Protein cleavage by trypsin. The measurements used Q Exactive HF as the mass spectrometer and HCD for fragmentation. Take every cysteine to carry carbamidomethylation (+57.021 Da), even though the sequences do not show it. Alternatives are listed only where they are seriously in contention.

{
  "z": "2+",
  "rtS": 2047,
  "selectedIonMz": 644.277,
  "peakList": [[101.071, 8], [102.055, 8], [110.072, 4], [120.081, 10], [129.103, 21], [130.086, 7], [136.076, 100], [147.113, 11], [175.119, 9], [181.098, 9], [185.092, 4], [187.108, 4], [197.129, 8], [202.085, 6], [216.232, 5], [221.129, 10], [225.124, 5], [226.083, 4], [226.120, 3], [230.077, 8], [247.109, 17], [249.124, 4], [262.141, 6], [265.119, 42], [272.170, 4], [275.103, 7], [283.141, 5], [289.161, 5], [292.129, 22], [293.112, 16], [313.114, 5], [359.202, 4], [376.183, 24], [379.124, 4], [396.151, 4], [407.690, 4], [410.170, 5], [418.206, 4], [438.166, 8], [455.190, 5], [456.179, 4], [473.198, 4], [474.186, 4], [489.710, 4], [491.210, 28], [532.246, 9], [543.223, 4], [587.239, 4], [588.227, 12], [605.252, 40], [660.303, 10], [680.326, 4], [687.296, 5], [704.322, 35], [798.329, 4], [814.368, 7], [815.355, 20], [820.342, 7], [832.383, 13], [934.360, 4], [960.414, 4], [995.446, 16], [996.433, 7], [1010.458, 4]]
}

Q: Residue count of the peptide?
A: 10 amino acid residues.

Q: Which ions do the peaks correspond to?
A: 147.113 (y1 +K), 262.141 (y2 +D), 376.183 (y3 +N), 491.210 (y4 +D), 605.252 (y5 +N), 704.322 (y6 +V), 832.383 (y7 +Q), 995.446 (y8 +Y), 293.112 (b2 +EY), 456.179 (b3 +Y), 129.103 (y1-H2O), 130.086 (y1-NH3), 473.198 (y4-H2O), 474.186 (y4-NH3), 587.239 (y5-H2O), 588.227 (y5-NH3), 687.296 (y6-NH3), 814.368 (y7-H2O), 815.355 (y7-NH3), 407.690 (y7-H2O^2), 489.710 (y8-NH3^2), 275.103 (b2-H2O), 438.166 (b3-H2O), 102.055 (a1), 265.119 (a2), 202.085 (int ND-CO), 230.077 (int ND), 292.129 (int YQ), 455.190 (int YYQ), 101.071 (imm Q), 136.076 (imm Y)

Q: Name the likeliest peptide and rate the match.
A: EYYQVNDNDK (almost certain)

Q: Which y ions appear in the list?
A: y1, y2, y3, y4, y5, y6, y7 and y8.

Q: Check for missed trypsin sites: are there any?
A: Missed cleavages: none.

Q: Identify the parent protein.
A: Peptidase, M16 family (PBR_0432, D8DUF2), residues 255 to 264.